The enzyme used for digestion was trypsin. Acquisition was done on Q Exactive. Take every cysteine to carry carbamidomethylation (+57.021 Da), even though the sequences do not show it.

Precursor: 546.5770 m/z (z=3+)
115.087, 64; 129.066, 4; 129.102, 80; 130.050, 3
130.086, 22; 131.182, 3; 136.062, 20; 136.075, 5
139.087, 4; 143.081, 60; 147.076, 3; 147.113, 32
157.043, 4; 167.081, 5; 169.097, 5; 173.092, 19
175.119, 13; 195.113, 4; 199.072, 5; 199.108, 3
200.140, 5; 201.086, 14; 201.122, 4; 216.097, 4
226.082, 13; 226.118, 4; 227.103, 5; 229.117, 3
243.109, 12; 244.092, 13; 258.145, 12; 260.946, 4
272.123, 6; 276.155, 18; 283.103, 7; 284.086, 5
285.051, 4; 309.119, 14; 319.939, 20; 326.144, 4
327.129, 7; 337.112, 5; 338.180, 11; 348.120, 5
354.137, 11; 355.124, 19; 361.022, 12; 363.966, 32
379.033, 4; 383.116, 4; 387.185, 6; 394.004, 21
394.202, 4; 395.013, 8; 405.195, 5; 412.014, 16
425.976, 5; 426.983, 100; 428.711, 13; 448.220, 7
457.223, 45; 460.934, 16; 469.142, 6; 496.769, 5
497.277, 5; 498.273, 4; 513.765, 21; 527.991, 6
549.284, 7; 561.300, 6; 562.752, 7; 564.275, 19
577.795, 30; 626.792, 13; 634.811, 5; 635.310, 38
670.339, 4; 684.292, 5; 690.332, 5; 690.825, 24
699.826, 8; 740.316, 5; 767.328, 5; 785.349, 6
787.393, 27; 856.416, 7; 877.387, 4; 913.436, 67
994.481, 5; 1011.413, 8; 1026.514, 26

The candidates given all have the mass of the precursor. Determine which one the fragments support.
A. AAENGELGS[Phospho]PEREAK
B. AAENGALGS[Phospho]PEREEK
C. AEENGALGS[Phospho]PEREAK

B - AAENGALGS[Phospho]PEREEK. In terms of matched b and y ions, the counts are 4 for A, 10 for B and 2 for C.

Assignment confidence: almost certain
Matched peaks: {"a(2)": 115.087, "int(GA)": 129.066, "y(1)-H2O": 129.102, "y(1)-NH3": 130.086, "b(2)": 143.081, "y(1)": 147.113, "int(AE-CO)": 173.092, "int(PE-CO)": 199.108, "int(AE)": 201.086, "int(EN-CO)": 216.097, "int(EN-H2O)": 226.082, "int(PE)": 227.103, "int(NGA)": 243.109, "int(EN)": 244.092, "y(2)-H2O": 258.145, "b(3)": 272.123, "y(2)": 276.155, "y(3)-H2O": 387.185, "y(6)++": 394.202, "y(3)": 405.195, "y(7)-H3PO4++": 428.711, "y(8)-H3PO4++": 457.223, "y(9)-H3PO4++": 513.765, "y(10)-H3PO4++": 549.284, "y(4)": 561.300, "y(9)++": 562.752, "y(11)-H3PO4++": 577.795, "y(12)-H3PO4++": 634.811, "y(6)": 787.393, "y(7)-H3PO4": 856.416, "y(8)-H3PO4": 913.436, "y(8)": 1011.413, "y(9)-H3PO4": 1026.514}